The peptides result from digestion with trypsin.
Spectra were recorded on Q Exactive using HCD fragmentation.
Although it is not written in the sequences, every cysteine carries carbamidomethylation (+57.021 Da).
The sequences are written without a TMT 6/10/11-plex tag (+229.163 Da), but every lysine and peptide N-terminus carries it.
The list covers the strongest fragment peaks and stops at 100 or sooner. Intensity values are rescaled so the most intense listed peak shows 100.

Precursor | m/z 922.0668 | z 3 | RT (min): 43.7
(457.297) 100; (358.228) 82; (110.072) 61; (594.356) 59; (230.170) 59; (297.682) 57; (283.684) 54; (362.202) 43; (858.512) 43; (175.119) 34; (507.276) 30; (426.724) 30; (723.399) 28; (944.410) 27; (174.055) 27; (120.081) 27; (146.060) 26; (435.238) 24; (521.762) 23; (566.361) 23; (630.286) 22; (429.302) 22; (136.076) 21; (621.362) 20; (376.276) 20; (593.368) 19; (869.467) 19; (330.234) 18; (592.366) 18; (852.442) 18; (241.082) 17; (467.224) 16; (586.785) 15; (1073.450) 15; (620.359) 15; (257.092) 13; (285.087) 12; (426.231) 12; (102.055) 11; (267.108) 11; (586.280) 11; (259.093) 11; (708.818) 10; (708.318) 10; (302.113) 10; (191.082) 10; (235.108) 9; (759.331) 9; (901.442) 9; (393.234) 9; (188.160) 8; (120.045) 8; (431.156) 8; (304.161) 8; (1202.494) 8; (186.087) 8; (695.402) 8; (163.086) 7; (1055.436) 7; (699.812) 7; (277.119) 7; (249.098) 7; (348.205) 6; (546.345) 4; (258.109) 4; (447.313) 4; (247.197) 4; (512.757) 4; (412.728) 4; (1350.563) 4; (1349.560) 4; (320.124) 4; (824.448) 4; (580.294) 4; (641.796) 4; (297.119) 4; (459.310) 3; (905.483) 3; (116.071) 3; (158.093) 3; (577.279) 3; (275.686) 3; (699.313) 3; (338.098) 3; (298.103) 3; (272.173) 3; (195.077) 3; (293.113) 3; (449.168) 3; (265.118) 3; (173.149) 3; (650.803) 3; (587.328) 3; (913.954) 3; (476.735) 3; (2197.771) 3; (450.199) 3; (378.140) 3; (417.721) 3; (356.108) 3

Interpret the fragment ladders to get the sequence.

The 3+ precursor ion, m/z 922.0668, has neutral mass 2763.179 Da.

The y-ion series, read from the C-terminus, with a start of 19.018 (water plus a proton):
y1 175.119: +156.101 = R
y2 304.161: +129.042 = E
y3 467.224: +163.063 = Y
y4 630.286: +163.062 = Y
y5 759.331: +129.045 = E
y7 944.410: +185.079 = perhaps A + N, or G + Q (order unknown)
y8 1073.450: +129.040 = E
y9 1202.494: +129.044 = E
y10 1349.560: +147.066 = F
From the end of the y ladder to the whole peptide (MH+): 1414.63 = an open gap

Starting from a proton (1.007), the b series reads from the N-terminus:
b1 358.228: +357.221 = Q with the terminal +229.16
b2 457.297: +99.069 = V
b3 594.356: +137.059 = H
b4 723.399: +129.043 = E
b5 852.442: +129.043 = E

Given the precursor mass, the b ion at 852.442 and the y ion at 1349.560 break bonds that are 563.19 apart: an open gap

Reading, N- to C-terminus: QVHEE[563.19 Da]FEE[185.079 Da]EYYER (unresolved stretches are given as masses).

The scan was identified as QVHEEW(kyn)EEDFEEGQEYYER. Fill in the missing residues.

- W(kyn)EED: calculated 563.186, observed 563.19
- GQ: calculated 185.080, observed 185.079
The whole peptide comes to 2763.178 Da, against 2763.179 measured.

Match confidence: good
Fragment ions:
- 175.119: y1
- 304.161: y2
- 467.224: y3
- 630.286: y4
- 759.331: y5
- 944.410: y7
- 1073.450: y8
- 1202.494: y9
- 1349.560: y10
- 358.228: b1
- 457.297: b2
- 594.356: b3
- 297.682: b3(2+)
- 723.399: b4
- 362.202: b4(2+)
- 852.442: b5
- 426.724: b5(2+)
- 521.762: b6(2+)
- 586.280: b7(2+)
- 650.803: b8(2+)
- 708.318: b9(2+)
- 158.093: y1-NH3
- 450.199: y3-NH3
- 1055.436: y8-H2O
- 417.721: b5-H2O(2+)
- 512.757: b6-H2O(2+)
- 577.279: b7-H2O(2+)
- 641.796: b8-H2O(2+)
- 699.313: b9-H2O(2+)
- 330.234: a1
- 429.302: a2
- 566.361: a3
- 695.402: a4
- 824.448: a5
- 186.087: internal GQ
- 241.082: internal EE-H2O
- 249.098: internal HE-H2O
- 258.109: internal QE
- 259.093: internal EE
- 265.118: internal EY-CO
- 267.108: internal HE
- 277.119: internal FE
- 293.113: internal EY
- 302.113: internal EW(kyn)-H2O
- 320.124: internal EW(kyn)
- 431.156: internal EEW(kyn)-H2O
- 449.168: internal EEW(kyn)
- 102.055: Imm-E
- 110.072: Imm-H
- 120.081: Imm-F
- 136.076: Imm-Y
- 230.170: tag ion
- 586.785: b7(2+) isotope
- 708.818: b9(2+) isotope
- 1350.563: y10 isotope